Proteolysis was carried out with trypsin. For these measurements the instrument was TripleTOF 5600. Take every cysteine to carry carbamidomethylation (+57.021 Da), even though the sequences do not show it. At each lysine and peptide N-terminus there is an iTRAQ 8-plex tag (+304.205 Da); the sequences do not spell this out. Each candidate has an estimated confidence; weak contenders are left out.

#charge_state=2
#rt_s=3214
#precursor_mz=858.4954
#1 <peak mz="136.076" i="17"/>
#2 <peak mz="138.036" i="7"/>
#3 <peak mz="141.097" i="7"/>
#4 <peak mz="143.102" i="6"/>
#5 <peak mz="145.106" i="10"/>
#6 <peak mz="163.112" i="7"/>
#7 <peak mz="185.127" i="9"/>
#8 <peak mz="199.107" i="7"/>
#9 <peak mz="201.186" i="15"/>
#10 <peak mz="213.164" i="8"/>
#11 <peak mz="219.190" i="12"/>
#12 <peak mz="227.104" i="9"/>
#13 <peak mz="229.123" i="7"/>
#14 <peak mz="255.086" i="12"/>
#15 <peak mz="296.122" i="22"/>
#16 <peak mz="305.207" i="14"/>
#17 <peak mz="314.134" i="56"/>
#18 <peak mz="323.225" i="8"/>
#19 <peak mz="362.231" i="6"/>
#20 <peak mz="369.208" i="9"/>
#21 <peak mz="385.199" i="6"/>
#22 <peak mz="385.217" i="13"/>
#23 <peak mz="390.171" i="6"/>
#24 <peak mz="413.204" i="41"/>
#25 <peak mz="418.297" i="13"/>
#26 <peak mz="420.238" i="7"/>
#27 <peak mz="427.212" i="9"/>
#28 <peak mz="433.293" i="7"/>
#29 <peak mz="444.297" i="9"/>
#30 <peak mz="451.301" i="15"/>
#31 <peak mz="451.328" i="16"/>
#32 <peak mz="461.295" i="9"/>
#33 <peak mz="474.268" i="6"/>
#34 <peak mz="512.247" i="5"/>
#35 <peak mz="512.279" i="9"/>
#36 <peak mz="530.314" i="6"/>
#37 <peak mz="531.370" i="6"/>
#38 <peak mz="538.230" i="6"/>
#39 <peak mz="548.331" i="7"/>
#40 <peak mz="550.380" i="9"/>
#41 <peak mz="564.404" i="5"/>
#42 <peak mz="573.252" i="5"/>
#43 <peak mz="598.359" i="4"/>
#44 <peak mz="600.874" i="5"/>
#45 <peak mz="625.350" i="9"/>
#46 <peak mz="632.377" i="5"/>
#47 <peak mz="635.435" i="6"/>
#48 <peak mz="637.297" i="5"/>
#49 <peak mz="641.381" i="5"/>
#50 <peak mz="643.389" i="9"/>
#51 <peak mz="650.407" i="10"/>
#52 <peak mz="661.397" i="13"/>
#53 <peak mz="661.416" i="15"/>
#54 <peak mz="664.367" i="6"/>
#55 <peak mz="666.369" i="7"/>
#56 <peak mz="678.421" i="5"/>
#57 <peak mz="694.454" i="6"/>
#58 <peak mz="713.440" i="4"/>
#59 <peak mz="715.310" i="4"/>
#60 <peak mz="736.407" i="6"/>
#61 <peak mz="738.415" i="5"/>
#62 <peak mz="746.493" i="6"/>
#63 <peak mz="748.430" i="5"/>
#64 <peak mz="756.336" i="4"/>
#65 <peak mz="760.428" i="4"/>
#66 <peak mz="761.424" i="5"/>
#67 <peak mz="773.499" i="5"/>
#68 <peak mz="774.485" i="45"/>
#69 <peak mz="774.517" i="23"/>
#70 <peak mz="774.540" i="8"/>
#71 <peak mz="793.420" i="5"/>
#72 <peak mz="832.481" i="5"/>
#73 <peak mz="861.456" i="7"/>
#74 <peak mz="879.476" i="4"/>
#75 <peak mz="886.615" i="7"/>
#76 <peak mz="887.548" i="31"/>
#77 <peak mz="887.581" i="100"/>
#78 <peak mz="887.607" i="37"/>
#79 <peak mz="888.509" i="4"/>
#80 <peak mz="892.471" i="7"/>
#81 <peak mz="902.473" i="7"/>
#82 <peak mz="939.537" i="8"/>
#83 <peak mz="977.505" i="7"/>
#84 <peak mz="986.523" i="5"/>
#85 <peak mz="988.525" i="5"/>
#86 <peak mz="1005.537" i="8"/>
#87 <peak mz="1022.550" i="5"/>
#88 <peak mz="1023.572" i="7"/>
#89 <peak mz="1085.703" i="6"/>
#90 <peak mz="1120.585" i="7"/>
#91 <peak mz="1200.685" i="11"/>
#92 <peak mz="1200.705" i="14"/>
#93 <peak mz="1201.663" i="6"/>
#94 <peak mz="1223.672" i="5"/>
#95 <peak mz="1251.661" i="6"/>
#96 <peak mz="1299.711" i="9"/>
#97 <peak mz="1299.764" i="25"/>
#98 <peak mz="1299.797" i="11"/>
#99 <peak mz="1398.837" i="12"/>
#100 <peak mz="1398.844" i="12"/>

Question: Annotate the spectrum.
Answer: 887.58 -> b6, 774.49 -> b5, 661.42 -> b4, 1200.71 -> b9, 1398.84 -> b11, 1299.80 -> b10, 461.30 -> b2, 548.33 -> b3, 362.23 -> b1, 530.31 -> b3-H2O, 1085.70 -> b8

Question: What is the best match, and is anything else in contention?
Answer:
1. GVSLLLPTDVVIAD (99%)

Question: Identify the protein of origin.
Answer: Phosphoglycerate kinase (Ahy_B08g090732, A0A444Y0J8), residues 262 to 275 (shared; other genes: 1).